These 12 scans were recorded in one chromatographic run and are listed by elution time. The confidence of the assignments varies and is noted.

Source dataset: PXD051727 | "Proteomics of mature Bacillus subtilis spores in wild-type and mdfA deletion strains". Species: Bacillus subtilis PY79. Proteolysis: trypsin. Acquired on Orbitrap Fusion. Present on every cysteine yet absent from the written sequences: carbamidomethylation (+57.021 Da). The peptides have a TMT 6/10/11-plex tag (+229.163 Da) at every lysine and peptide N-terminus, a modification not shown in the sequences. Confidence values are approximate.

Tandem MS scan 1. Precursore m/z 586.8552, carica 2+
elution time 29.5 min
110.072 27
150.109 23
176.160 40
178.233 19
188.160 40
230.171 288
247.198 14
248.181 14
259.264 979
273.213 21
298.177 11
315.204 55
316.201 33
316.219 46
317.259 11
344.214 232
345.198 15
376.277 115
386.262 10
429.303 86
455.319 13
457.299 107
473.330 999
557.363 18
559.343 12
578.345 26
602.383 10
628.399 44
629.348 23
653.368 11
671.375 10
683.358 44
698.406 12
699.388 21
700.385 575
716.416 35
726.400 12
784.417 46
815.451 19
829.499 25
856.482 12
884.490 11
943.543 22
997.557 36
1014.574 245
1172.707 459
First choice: unassigned

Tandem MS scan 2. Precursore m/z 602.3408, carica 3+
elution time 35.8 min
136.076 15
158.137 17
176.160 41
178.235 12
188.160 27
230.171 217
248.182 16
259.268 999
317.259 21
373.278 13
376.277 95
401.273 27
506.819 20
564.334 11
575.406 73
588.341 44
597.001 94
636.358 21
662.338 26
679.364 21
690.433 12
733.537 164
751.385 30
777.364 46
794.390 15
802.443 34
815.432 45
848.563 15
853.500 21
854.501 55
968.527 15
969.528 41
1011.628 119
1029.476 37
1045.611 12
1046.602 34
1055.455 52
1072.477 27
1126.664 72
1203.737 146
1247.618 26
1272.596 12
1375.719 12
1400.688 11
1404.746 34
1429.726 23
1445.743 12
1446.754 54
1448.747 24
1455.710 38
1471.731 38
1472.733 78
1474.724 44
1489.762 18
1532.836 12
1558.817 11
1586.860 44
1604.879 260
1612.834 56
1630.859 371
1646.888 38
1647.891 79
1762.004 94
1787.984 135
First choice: QYTGDDYKK
Chance of being right: 0.55
Next best: something unlisted (0.45)
Ion assignments:
mz,ion
230.17,tag ion
733.54,y2
1011.63,y4
376.28,y1
1126.66,y5
1055.46,b7-NH3
777.36,b5-NH3
1072.48,b7
662.34,b4-NH3
679.36,b4
794.39,b5
136.08,immonium Y

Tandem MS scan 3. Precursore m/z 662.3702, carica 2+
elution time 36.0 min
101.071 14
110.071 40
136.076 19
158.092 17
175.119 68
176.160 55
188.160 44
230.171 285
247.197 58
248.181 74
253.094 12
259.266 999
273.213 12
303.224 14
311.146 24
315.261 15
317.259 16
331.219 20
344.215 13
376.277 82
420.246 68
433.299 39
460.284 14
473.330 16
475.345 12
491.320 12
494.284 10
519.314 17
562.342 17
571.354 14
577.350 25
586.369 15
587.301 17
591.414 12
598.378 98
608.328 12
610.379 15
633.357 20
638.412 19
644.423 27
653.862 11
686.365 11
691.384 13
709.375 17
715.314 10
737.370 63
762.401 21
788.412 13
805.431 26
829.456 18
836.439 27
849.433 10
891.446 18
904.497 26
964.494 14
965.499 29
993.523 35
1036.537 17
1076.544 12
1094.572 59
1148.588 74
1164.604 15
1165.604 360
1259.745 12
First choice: TYGGEVQAIR selected as M+1
Chance of being right: 0.85
Next best: something unlisted (0.15)
Stretches of unproven order: A8-I9
Ion assignments:
mz,ion
230.17,tag ion
175.12,y1
737.37,b5
965.50,b7 isotope
836.44,b6
331.22,b1
136.08,immonium Y
829.46,y8
709.38,a5
158.09,y1-NH3
586.37,y5
101.07,immonium Q
303.22,a1
964.49,b7
608.33,b4
494.28,b2

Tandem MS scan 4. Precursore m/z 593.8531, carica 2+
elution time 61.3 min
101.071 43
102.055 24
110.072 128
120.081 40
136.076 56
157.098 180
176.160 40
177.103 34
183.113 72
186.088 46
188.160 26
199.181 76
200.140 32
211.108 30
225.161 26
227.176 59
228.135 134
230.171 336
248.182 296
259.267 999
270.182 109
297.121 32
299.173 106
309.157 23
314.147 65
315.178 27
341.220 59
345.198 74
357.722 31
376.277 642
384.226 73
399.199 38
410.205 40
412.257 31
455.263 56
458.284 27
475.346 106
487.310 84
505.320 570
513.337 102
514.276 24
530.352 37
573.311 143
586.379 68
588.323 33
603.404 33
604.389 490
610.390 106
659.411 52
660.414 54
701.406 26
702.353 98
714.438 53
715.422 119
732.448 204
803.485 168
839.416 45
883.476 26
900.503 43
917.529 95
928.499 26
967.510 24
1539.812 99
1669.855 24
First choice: unknown

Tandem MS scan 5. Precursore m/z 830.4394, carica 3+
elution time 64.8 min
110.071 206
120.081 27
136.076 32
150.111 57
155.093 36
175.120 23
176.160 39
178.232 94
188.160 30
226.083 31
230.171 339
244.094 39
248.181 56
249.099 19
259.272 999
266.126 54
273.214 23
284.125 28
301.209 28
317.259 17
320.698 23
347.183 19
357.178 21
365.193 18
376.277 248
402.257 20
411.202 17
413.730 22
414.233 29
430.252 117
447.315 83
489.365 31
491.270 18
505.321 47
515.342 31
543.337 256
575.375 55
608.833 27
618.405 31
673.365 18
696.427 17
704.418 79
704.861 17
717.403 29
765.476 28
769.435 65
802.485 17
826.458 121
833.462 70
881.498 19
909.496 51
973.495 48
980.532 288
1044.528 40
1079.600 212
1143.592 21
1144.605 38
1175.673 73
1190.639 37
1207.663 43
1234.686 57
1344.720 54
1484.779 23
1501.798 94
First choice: unidentified
Some peaks fit a peptide that may have been co-isolated: AELPEGM[+15.9949]AVHQVFEEQAK [z=3] - y1 376.28, b2 430.25, y2 447.32, b3 543.34, y3 575.38, y4 704.42, b5 769.44, y5 833.46, b8 1044.53, y7 1079.60, b9 1143.59, y9 1344.72

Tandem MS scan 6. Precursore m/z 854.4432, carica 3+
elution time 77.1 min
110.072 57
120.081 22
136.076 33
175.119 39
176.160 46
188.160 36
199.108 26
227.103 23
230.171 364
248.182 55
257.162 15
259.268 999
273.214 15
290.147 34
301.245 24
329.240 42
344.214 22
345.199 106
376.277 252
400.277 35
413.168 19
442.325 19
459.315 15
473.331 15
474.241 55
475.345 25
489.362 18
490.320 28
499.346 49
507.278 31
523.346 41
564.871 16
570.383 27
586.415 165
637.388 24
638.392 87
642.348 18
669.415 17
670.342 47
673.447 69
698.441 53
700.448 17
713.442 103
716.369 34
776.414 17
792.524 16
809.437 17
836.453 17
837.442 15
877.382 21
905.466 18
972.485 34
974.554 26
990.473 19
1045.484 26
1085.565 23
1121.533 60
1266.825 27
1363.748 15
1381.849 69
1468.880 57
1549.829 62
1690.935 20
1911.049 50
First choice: unknown

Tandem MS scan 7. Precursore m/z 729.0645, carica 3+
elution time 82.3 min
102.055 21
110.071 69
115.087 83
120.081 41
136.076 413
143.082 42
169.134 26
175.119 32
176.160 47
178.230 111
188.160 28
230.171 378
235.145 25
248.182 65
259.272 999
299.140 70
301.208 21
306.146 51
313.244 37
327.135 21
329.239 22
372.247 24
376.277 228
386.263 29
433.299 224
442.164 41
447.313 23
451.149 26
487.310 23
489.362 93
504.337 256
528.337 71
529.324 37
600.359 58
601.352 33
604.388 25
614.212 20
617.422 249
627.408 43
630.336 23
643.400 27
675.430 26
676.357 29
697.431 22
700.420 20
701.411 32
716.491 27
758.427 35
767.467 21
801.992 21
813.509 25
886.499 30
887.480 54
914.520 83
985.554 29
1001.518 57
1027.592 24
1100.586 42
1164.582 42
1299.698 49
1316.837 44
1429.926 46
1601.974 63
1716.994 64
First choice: no peptide assigned

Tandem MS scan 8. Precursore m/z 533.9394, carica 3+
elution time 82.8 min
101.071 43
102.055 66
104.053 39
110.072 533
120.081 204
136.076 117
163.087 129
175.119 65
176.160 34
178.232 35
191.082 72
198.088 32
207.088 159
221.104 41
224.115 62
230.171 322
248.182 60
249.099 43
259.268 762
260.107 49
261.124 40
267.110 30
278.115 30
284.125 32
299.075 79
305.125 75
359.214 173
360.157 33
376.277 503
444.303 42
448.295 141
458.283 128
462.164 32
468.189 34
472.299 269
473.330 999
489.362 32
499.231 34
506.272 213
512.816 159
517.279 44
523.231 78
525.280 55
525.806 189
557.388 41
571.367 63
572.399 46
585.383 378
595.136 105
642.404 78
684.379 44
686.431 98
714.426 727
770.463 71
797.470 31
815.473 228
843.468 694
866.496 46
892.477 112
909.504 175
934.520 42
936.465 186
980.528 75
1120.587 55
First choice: unassigned

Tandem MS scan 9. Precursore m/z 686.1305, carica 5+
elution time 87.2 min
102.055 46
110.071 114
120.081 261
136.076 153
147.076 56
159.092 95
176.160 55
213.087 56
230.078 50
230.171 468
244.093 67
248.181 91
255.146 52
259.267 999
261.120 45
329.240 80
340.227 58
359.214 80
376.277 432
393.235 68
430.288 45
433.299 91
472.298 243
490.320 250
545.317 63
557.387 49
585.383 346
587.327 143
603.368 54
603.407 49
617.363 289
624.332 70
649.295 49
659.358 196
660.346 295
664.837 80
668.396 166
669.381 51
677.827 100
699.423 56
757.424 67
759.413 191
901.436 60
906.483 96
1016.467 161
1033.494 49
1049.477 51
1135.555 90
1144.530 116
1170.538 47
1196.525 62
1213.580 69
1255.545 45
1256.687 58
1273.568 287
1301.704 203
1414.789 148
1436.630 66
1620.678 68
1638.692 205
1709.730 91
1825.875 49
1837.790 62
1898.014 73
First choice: no confident match

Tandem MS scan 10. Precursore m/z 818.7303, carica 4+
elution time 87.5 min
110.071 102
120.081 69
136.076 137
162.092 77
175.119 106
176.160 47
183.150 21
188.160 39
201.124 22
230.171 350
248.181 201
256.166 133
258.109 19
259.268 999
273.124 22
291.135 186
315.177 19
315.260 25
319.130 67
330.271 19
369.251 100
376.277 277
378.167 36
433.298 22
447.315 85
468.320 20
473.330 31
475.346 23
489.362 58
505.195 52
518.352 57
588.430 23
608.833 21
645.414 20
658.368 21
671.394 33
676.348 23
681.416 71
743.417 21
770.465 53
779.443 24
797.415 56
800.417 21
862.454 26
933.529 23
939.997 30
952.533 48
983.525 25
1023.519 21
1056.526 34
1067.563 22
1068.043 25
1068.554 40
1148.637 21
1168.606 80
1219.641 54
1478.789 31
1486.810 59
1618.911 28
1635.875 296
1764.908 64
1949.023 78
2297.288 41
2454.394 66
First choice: unidentified

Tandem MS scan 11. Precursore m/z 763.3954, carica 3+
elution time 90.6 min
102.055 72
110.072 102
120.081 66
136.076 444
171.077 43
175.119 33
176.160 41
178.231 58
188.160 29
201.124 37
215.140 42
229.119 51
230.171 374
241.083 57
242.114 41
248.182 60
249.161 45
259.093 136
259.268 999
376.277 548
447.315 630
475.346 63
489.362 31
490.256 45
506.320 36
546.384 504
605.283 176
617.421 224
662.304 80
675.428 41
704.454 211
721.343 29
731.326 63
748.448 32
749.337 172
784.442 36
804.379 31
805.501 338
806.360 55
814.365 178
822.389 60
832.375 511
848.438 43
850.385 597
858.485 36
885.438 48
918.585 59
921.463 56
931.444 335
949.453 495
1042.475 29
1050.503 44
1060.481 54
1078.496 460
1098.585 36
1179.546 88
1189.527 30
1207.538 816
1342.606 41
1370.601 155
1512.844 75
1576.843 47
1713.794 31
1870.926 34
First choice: no peptide assigned

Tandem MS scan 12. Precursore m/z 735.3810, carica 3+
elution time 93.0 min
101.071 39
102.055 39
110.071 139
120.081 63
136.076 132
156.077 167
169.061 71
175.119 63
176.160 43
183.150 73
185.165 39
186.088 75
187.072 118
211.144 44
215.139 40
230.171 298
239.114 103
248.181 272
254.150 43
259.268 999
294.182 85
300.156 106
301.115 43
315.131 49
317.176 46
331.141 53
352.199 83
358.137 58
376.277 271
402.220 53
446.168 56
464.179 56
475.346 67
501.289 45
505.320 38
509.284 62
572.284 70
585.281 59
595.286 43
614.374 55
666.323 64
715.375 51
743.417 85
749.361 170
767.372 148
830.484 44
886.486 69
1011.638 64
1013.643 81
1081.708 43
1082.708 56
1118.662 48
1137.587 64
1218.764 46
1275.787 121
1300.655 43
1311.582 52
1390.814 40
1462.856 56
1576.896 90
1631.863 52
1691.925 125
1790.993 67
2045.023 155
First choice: no peptide assigned